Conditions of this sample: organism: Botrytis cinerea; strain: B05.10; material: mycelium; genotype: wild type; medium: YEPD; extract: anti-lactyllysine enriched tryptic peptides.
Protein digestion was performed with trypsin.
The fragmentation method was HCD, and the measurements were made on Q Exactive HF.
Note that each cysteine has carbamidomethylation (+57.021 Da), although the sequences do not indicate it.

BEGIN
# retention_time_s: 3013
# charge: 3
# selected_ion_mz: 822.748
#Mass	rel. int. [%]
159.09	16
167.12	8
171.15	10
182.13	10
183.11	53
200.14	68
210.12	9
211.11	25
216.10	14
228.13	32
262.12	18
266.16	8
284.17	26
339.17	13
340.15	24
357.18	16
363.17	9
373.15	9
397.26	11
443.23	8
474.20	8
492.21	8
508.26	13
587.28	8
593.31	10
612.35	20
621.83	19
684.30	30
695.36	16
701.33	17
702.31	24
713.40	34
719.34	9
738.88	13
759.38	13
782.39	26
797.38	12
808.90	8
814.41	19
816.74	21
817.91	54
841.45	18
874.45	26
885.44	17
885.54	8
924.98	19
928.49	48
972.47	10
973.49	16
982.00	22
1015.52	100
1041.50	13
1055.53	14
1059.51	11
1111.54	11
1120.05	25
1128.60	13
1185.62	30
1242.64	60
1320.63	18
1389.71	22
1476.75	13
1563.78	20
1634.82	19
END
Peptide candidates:
- QVEFNTIASSFGGLSSQTSQLHK | 99%
Elemental formula: C107H168N30O37
Precursor neutral mass: 2465.222 Da
Residues whose order the peaks leave open: Q1-V2, S19-Q20, H22-K23
Fragment ions: 1015.52 -> y9, 200.14 -> a2, 1242.64 -> y12, 817.91 -> y16^2+, 928.49 -> y8, 713.40 -> y6, 228.13 -> b2, 1185.62 -> y11, 782.39 -> y15^2+, 284.17 -> y2, 874.45 -> y17^2+, 1120.05 -> y21^2+, 211.11 -> b2-17, 340.15 -> b3-17, 702.31 -> b6-17, 1389.71 -> y13, 982.00 -> y19^2+, 816.74 -> precursor-18^3+, 612.35 -> y5, 1563.78 -> y15, 814.41 -> b7-18, 621.83 -> y12^2+, 1634.82 -> y16, 924.98 -> y18^2+, 262.12 -> internal FN, 841.45 -> y7, 1320.63 -> b13-18, 885.44 -> b8-18, 701.33 -> b6-18, 973.49 -> y19-17^2+, 695.36 -> y13^2+, 357.18 -> b3, 216.10 -> internal NT, 1055.53 -> y20^2+, 738.88 -> y14^2+, 1476.75 -> y14, 1128.60 -> y10, 508.26 -> y9^2+, 339.17 -> b3-18, 1111.54 -> y21-17^2+, 397.26 -> y3, 1059.51 -> b10-18, 593.31 -> y11^2+, 972.47 -> b9-18, 210.12 -> b2-18, 719.34 -> b6, 363.17 -> internal FNT, 266.16 -> y2-18, 808.90 -> y16-18^2+, 492.21 -> internal EFNT